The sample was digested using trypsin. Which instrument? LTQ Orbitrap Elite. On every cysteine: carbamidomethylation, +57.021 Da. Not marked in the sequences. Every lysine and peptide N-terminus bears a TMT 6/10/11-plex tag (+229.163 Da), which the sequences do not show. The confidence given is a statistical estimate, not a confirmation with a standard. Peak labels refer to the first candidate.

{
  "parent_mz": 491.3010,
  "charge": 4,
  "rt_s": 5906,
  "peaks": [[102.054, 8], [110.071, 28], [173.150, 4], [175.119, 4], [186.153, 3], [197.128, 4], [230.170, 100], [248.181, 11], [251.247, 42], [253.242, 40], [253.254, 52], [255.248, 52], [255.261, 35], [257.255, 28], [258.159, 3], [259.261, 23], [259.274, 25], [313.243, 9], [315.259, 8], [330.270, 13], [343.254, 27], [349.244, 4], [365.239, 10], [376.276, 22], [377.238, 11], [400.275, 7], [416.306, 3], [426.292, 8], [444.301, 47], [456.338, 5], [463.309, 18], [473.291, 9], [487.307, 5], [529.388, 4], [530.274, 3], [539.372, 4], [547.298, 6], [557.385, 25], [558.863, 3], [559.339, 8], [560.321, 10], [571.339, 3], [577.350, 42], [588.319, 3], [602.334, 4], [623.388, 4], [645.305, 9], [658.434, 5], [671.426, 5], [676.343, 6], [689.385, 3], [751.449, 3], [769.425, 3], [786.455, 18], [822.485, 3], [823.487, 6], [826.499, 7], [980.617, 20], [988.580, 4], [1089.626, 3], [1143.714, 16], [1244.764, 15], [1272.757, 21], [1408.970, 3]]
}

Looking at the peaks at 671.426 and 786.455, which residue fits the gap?
Measured gap 115.029 versus residue mass 115.027: a match to aspartate (D).

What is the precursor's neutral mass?
1961.175 Da [(m/z − 1.00728) × 4].

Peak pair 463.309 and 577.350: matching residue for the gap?
The match is asparagine (N): gap 114.041, residue mass 114.043.

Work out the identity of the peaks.
102.054 E immonium
230.170 whole tag
315.259 a1
343.254 b1
376.276 y1
416.306 a2
426.292 b2-H2O
444.301 b2
463.309 y2
529.388 a3
539.372 b3-H2O
557.385 b3
559.339 y3-H2O
560.321 y3-NH3
577.350 y3
602.334 internal DKE
671.426 b4
769.425 b5-NH3
786.455 b5
1143.714 b6
1244.764 a7
1272.757 b7

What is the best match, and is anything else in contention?
  LTLNDKEINSK (0.99)